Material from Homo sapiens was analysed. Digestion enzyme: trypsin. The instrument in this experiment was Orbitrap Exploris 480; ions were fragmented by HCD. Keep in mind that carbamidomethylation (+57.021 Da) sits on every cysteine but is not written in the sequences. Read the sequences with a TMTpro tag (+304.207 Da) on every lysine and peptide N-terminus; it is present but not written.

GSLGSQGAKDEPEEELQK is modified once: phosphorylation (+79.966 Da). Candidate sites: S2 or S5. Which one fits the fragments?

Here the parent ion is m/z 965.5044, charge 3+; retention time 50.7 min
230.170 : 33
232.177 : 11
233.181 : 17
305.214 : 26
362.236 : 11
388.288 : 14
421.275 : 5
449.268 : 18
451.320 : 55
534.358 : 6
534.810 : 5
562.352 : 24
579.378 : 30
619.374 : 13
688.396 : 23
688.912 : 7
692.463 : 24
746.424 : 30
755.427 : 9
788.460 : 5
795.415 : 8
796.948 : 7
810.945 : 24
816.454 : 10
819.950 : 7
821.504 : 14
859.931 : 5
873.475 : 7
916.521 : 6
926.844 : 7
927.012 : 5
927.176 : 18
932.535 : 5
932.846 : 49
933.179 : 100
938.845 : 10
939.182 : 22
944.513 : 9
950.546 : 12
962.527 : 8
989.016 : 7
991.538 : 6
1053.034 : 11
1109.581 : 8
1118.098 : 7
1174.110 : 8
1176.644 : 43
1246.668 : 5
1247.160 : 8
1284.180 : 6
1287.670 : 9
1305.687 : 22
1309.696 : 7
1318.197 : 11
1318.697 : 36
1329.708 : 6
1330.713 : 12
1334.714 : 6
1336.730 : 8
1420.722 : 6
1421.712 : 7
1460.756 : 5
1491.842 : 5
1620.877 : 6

site: S5 | peptide: GSLGS(+79.97)QGAKDEPEEELQK. S5, not S2, is consistent with b2 at 449.268 and b4 at 619.374.

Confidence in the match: firm, 99%
Marked peaks: 305.21 = cleaved tag, 362.24 = b1, 421.28 = a2, 449.27 = b2, 451.32 = y1, 534.36 = a3, 562.35 = b3, 579.38 = y2, 619.37 = b4, 688.40 = b5-H3PO4, 688.91 = b9-H3PO4(2+), 692.46 = y3, 746.42 = b10-H3PO4(2+), 795.42 = b10(2+), 810.95 = b11-H3PO4(2+), 816.45 = b6-H3PO4, 821.50 = y4, 859.93 = b11(2+), 873.48 = b7-H3PO4, 927.01 = y10(2+), 932.54 = y5-H2O, 932.85 = precursor-H3PO4(3+), 933.18 = precursor-H3PO4(3+)+i, 944.51 = b8-H3PO4, 950.55 = y5, 962.53 = y11(2+), 1053.03 = b15-H3PO4(2+), 1109.58 = b16-H3PO4(2+), 1118.10 = y15-H3PO4(2+), 1176.64 = y7, 1287.67 = y8-H2O, 1305.69 = y8, 1420.72 = y9, 1491.84 = b10-H3PO4, 1620.88 = b11-H3PO4